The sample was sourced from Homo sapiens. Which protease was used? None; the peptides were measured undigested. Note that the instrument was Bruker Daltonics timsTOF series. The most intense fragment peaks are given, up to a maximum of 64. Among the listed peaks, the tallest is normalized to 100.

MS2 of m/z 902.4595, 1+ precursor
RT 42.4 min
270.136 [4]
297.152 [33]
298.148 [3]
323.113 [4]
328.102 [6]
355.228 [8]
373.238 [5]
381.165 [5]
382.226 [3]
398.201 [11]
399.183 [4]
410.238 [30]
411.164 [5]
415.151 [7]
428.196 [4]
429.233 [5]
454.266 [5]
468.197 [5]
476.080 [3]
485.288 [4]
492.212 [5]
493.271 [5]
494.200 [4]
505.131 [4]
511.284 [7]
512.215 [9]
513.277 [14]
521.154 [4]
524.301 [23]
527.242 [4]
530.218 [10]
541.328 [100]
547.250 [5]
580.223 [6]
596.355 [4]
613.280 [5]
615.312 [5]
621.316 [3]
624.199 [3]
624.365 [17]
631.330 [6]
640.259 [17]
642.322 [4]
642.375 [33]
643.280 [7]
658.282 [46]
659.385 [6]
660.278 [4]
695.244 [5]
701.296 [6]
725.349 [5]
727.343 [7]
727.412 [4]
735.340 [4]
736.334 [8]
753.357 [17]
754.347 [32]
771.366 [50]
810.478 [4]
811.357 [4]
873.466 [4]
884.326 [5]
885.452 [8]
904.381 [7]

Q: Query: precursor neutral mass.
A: 901.452 Da, i.e. (m/z − 1.00728) × 1.

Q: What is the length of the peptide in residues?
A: 8 amino acid residues.

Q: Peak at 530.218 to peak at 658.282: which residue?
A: gap=128.064; residue=glutamine (Q); residue mass=128.059

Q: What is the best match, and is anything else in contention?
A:
#1 METPAQLL, probability 0.99

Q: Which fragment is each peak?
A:
internal-PAQ: 297.152
y3-H2O: 355.228
y3: 373.238
internal-TPAQ: 398.201
internal-ETPA: 399.183
internal-PAQL: 410.238
b5-H2O: 512.215
y5-NH3: 524.301
b5: 530.218
y5: 541.328
y6-H2O: 624.365
b6-H2O: 640.259
y6: 642.375
b6: 658.282
b7-H2O: 753.357
b7-NH3: 754.347
b7: 771.366
precursor-NH3: 885.452

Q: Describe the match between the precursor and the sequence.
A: By calculation the m/z is 902.4652, which means an error of -6.3 ppm.

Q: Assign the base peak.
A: m/z 541.328 corresponds to y5, i.e. the last 5 residues (PAQLL), charge 1+.

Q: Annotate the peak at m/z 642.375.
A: m/z 642.375 is identified as y6, representing the last 6 residues (TPAQLL), charge 1+.

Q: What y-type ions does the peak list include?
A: y3, y5 and y6.